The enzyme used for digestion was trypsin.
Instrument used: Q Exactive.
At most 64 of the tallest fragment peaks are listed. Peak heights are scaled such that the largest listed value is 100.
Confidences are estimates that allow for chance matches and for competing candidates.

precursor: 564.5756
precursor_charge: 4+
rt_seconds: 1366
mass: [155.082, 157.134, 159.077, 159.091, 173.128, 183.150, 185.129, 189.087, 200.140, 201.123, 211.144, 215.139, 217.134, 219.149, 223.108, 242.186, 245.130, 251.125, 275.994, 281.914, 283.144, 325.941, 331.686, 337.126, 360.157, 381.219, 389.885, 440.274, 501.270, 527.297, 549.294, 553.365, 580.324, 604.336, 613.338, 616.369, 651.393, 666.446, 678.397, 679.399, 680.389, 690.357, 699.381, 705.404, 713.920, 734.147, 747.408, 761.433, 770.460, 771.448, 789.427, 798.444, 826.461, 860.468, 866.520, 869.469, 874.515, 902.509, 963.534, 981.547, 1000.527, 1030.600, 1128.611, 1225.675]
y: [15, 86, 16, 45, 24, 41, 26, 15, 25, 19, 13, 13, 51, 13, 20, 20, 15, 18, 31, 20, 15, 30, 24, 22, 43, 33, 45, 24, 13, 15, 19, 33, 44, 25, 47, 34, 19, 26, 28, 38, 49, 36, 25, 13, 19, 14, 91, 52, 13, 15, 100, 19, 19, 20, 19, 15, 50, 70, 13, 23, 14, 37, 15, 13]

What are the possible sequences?
LGAREYVIKPFDAELLRHK (confidence 0.99)

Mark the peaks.
360.157: internal PFD, 381.219: b4-NH3+, 440.274: y3+, 527.297: b5+, 553.365: y4+, 604.336: y10-H2O++, 613.338: y10++, 666.446: y5+, 690.357: b6+, 761.433: a7+, 789.427: b7+, 866.520: y7+, 874.515: a8+, 902.509: b8+, 963.534: y8-H2O+, 981.547: y8+, 1030.600: b9+, 1128.611: y9+, 1225.675: y10+

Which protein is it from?
Response regulatory domain-containing protein (NITMOv2_4041, A0A0K2GHK2), residues 154 to 172.

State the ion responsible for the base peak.
The peak at m/z 789.427 is b7+: the first 7 residues (LGAREYV), charge 1+.

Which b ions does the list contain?
b5, b6, b7, b8 and b9.